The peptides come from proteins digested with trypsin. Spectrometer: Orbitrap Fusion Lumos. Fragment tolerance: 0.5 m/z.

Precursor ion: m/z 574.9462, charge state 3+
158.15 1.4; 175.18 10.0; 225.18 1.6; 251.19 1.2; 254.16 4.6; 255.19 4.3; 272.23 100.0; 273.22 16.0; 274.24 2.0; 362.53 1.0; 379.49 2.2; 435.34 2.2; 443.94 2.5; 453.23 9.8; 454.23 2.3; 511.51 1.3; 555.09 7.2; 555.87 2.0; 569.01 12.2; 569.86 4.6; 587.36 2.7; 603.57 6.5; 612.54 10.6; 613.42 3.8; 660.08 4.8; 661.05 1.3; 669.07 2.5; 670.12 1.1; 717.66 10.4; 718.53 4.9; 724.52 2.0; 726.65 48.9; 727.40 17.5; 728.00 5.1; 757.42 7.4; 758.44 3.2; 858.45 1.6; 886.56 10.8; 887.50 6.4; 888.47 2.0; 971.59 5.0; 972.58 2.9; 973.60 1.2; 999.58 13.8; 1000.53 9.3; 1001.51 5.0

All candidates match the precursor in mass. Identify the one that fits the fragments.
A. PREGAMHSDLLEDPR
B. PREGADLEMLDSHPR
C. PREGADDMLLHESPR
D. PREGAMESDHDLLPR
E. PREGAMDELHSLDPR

Answer: E
A count of matched b and y ions gives 6 for A, 8 for B, 5 for C, 10 for D and 16 for E.

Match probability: 0.99
Fragment ions: 175.18 is y1+ | 272.23 is y2+ | 443.94 is b8++ | 587.36 is y5+ | 612.54 is b11++ | 660.08 is b12-H2O++ | 669.07 is b12++ | 717.66 is b13-H2O++ | 726.65 is b13++ | 757.42 is b7+ | 758.44 is b7+ M+1 | 886.56 is b8+ | 887.50 is b8+ M+1 | 999.58 is b9+ | 1000.53 is b9+ M+1